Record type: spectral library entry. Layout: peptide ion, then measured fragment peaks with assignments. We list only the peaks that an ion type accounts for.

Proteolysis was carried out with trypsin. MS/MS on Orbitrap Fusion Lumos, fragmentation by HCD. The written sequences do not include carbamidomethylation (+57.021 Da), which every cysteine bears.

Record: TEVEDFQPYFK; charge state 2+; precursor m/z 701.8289
[129.102, 3] (y1-H2O),
[130.086, 4] (y1-NH3),
[136.075, 5] (Imm-Y),
[147.113, 7] (y1),
[201.123, 13] (internal EV-CO),
[203.102, 70] (a2),
[213.087, 3] (b2-H2O),
[229.118, 10] (internal EV),
[231.097, 100] (b2),
[233.130, 5] (internal PY-CO),
[261.123, 7] (internal PY),
[276.134, 3] (internal FQ),
[276.171, 2] (y2-H2O),
[294.181, 16] (y2),
[312.155, 2] (b3-H2O),
[330.165, 13] (b3),
[344.145, 9] (internal VED),
[391.161, 5] (internal DFQ),
[408.191, 4] (internal PYF),
[441.198, 2] (b4-H2O),
[457.242, 3] (y3),
[459.208, 2] (b4),
[520.204, 4] (internal EDFQ),
[554.297, 83] (y4),
[556.226, 2] (b5-H2O),
[574.238, 3] (b5),
[665.330, 9] (y5-NH3),
[682.355, 6] (y5),
[829.422, 17] (y6),
[944.449, 42] (y7),
[1055.484, 7] (y8-H2O),
[1073.491, 54] (y8),
[1172.558, 48] (y9),
[1301.599, 3] (y10)
Confidence: confident

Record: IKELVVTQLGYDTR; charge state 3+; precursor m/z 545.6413
[136.075, 20] (Imm-Y),
[175.119, 29] (y1),
[276.166, 46] (y2),
[484.312, 9] (b4),
[554.254, 16] (y4),
[583.384, 10] (b5),
[611.277, 100] (y5),
[724.360, 59] (y6),
[852.417, 11] (y7),
[911.554, 12] (b8),
[936.442, 9] (y8-NH3)
Confidence: confident